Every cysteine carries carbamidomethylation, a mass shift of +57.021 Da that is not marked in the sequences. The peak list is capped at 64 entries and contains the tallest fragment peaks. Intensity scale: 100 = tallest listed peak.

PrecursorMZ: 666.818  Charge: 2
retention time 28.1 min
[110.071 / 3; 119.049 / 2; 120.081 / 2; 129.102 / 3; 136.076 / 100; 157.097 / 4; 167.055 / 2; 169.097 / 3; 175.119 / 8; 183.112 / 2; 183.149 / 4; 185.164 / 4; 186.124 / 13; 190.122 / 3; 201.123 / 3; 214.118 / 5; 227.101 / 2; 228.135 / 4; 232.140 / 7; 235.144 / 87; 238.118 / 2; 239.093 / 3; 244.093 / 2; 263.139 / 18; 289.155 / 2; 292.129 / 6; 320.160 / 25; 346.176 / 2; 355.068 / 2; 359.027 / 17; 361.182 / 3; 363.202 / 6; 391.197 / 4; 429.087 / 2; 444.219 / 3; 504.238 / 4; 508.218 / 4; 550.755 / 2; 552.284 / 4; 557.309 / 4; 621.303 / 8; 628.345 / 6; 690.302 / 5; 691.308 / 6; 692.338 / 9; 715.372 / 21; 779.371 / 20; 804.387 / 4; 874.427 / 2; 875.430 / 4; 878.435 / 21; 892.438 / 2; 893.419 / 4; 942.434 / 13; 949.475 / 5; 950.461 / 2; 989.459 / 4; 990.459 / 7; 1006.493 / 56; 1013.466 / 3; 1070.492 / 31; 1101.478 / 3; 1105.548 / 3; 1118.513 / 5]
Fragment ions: {"129.102": "internal VG-CO", "136.076": "Y immonium", "157.097": "internal VG", "175.119": "y1", "228.135": "internal VGA", "232.140": "y2", "235.144": "a2", "263.139": "b2", "292.129": "internal GAY", "320.160": "b3", "361.182": "y3", "363.202": "a4", "391.197": "b4", "444.219": "y4-CH4SO", "508.218": "y4", "621.303": "y5", "628.345": "y6-CH4SO", "692.338": "y6", "715.372": "y7-CH4SO", "779.371": "y7", "878.435": "y8-CH4SO", "942.434": "y8", "949.475": "y9-CH4SO", "1006.493": "y10-CH4SO", "1013.466": "y9", "1070.492": "y10"}
Potential peptides:
1. YVGAYSALM[+15.9949]EGR - 99%
Mods: oxidation on M9; Formula: C58H89N15O19S; Calculated mass: 1331.6180 Da; Share of listed intensity explained: 76%

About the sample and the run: Protease: trypsin. The measurements used Q Exactive as the mass spectrometer and HCD for fragmentation.